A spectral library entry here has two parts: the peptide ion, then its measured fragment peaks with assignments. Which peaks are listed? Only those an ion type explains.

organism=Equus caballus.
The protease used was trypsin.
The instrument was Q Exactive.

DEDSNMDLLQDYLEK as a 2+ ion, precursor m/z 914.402
<pre>
130.087   22% y1-NH3
136.076   37% immonium Y
147.113   32% y1
185.056   18% internal-DS-H2O
202.083   13% internal-SN
203.066   20% internal-DS
217.082   100% a2
227.066   13% b2-H2O
229.119   12% internal-DL
242.151   14% internal-LQ
243.135   14% internal-LE
244.093   17% internal-QD
245.077   82% b2
258.145   35% y2-H2O
276.156   33% y2
279.098   16% internal-DY
317.110   12% internal-DSN
342.094   19% b3-H2O
357.177   21% internal-LQD
360.104   40% b3
389.240   34% y3
392.183   13% internal-DYL
407.156   14% internal-QDY
429.126   17% b4-H2O
447.136   16% b4
544.155   12% b5-NH3
552.303   48% y4
667.331   43% y5
777.376   12% y6-H2O
778.365   23% y6-NH3
795.391   38% y6
908.476   36% y7
1021.559   18% y8
1136.587   25% y9
1267.620   14% y10
</pre>
Estimated probability: 0.99